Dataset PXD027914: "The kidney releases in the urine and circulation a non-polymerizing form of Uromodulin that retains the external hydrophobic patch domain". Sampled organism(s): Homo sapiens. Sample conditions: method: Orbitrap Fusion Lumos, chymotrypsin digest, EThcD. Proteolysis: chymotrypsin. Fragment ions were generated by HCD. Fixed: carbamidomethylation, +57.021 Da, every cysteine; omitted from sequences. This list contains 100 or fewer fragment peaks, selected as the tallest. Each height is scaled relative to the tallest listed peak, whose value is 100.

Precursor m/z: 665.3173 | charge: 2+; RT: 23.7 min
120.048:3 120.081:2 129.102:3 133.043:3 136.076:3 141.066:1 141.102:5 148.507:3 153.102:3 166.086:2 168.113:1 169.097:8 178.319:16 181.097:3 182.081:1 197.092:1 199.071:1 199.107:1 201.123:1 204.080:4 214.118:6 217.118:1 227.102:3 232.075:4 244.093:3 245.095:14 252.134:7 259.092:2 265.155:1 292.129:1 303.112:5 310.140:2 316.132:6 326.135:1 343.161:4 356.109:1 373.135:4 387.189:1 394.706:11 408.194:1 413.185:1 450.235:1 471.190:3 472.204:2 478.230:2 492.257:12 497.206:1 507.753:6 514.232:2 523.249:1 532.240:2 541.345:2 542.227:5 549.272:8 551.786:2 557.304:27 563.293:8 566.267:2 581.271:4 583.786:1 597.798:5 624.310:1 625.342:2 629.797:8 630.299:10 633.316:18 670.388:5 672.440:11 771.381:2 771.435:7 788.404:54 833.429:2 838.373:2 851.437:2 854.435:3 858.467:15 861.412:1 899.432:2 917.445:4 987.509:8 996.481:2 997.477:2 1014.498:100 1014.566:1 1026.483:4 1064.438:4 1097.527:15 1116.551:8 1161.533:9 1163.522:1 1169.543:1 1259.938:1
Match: APM(ox)PEPQAPGRY
Probability: 99%
Mods: oxidation on M3 | Monoisotopic mass: 1328.6183 Da | Explained intensity: 61% | Bond coverage: 8 of 11 | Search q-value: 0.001 | Measured neutral mass: 1328.620 Da | Termini: one end was not made by the enzyme
Peak labels: y1 at 182.081 | y4 at 492.257 | y5 at 563.293 | y7 at 788.404 | y7²⁺ at 394.706 | y8 at 917.445 | y9 at 1014.498 | y9²⁺ at 507.753 | y10 at 1161.533 | y10²⁺ at 581.271 | y11²⁺ at 629.797 | b2 at 169.097 | b3 at 316.132 | b4 at 413.185 | b5 at 542.227 | b8 at 838.373 | y7-NH3 at 771.381 | y8-H2O at 899.432 | y9-H2O at 996.481 | y9-NH3 at 997.477 | y10-CH4SO²⁺ at 549.272 | y11-CH4SO²⁺ at 597.798 | b3-CH4SO at 252.134 | b5-CH4SO at 478.230 | b11-NH3²⁺ at 566.267 | a2 at 141.102 | a5 at 514.232 | precursor-CH4SO²⁺ at 633.316 | internal-PE-CO at 199.107 | internal-PE at 227.102 | internal-PM(ox) at 245.095 | internal-PM(ox)PE at 471.190 | internal-PEPQA at 523.249 | imm Y at 136.076 | y11²⁺ 13C at 630.299